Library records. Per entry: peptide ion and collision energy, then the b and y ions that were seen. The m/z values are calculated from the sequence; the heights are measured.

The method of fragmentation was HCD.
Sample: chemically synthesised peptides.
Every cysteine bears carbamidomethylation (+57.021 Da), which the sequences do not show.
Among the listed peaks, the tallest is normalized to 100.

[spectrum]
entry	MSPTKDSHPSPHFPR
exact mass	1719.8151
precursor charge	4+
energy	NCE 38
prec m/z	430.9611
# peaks
175.119   50 (y1),
210.124   3 (y3 2+),
219.080   12 (b2),
272.172   48 (y2),
278.653   41 (y4 2+),
279.817   3 (y7 3+),
325.503   2 (y8 3+),
327.180   47 (y5 2+),
370.696   8 (y6 2+),
419.240   47 (y3),
487.751   4 (y8 2+),
501.588   3 (y13 3+),
531.267   5 (y9 2+),
556.299   30 (y4),
588.781   11 (y10 2+),
652.828   7 (y11 2+),
653.352   77 (y5),
703.352   11 (y12 2+),
740.384   25 (y6),
837.437   100 (y7),
974.495   4 (y8),
1061.528   3 (y9),
1176.554   2 (y10)

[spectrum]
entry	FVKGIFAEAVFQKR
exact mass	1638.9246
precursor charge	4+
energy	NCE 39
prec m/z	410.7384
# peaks
175.119   44 (y1),
247.144   11 (b2),
289.674   24 (y4 2+),
303.214   23 (y2),
339.208   13 (y5 2+),
374.727   13 (y6 2+),
375.239   8 (b3),
431.272   40 (y3),
432.261   32 (b4),
439.248   4 (y7 2+),
474.767   4 (y8 2+),
545.345   12 (b5),
578.341   100 (y4),
677.409   33 (y5),
692.413   2 (b6),
748.446   36 (y6),
877.489   9 (y7),
948.526   5 (y8),
1095.595   1 (y9)

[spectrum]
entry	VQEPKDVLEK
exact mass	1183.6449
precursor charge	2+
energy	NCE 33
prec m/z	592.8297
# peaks
147.113   67 (y1),
228.134   77 (b2),
276.155   20 (y2),
357.177   16 (b3),
389.239   10 (y3),
414.745   18 (y7 2+),
488.308   21 (y4),
543.295   9 (y9 2+),
603.335   19 (y5),
731.430   11 (y6),
796.420   5 (b7),
828.483   100 (y7),
909.504   10 (b8),
957.525   40 (y8),
1085.584   6 (y9)

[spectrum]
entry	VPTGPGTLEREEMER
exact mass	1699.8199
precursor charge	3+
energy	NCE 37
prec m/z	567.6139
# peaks
175.119   17 (y1),
197.128   6 (b2),
425.198   6 (y6 2+),
435.202   7 (y3),
546.261   3 (y8 2+),
564.245   4 (y4),
596.785   4 (y9 2+),
625.296   12 (y10 2+),
673.822   27 (y11 2+),
702.333   84 (y12 2+),
752.857   100 (y13 2+),
801.383   21 (y14 2+)

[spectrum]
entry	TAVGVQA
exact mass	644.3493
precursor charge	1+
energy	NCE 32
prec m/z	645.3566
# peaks
173.092   41 (b2),
218.114   49 (y2),
272.160   20 (b3),
317.182   8 (y3),
329.182   100 (b4),
374.203   7 (y4),
428.250   24 (b5),
473.272   12 (y5)

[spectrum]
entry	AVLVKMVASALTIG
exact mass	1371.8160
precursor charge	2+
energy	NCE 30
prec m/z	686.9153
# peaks
171.113   54 (b2),
189.123   58 (y2),
284.197   48 (b3),
290.171   23 (y3),
383.265   28 (b4),
403.255   4 (y4),
450.273   11 (b9 2+),
485.791   19 (b10 2+),
542.333   10 (b11 2+),
592.857   65 (b12 2+),
642.401   18 (b6),
741.469   42 (b7),
812.506   35 (b8),
899.538   31 (b9),
970.575   100 (b10),
1083.659   28 (b11),
1184.707   19 (b12)

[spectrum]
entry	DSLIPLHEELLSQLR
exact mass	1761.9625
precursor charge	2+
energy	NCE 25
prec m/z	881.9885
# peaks
316.150   29 (b3),
429.234   16 (b4),
562.807   6 (y9 2+),
667.875   100 (y11 2+),
724.417   10 (y12 2+),
824.475   10 (y14 2+),
987.547   6 (y8),
1124.606   6 (y9),
1334.743   32 (y11)